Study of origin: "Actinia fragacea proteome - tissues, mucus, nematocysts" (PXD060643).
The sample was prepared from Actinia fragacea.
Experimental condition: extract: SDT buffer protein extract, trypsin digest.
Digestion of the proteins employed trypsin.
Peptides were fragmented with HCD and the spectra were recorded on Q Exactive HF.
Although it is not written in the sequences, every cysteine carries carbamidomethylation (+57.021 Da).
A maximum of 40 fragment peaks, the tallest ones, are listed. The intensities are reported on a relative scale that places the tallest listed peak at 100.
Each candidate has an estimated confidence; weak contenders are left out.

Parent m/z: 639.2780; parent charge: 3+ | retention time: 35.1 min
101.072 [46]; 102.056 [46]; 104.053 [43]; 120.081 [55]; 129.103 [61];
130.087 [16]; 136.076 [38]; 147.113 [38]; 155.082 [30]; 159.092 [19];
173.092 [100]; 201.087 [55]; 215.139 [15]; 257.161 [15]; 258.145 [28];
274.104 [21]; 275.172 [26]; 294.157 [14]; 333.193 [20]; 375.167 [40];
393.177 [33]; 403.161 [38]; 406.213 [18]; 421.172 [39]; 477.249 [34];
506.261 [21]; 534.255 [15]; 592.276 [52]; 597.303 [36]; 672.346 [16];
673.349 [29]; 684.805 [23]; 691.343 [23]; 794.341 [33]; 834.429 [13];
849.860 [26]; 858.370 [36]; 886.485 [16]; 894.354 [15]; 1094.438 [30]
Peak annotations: y1 +K = 147.113 | y2 +Q = 275.172 | y3 +M = 406.213 | y4 +A = 477.249 | y5 +D = 592.276 | y6 +V = 691.343 | y13++ = 794.341 | y14++ +Q = 858.370 | b2 +AE = 201.087 | b9 = 1094.438 | y1-H2O = 129.103 | y1-NH3 = 130.087 | y2-H2O = 257.161 | y2-NH3 = 258.145 | y14-NH3++ = 849.860 | a2 = 173.092 | Imm-Q = 101.072 | Imm-E = 102.056 | Imm-M = 104.053 | Imm-Y = 136.076
Putative IDs:
1. AEQSERYDDMVDAMQK	99%
Modifications: none
Molecular formula: C77H122N22O31S2
Monoisotopic mass: 1914.8088 Da
Intensity explained: 60%
Bonds covered: 9 of 15
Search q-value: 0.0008
Source protein: 14-3-3-like protein 2 (LOC116301142, A0A6P8IGQ7)
Location: 15-30
Cleavage: one end was not made by the enzyme
Stretches of unproven order: A1-E2, S4-D9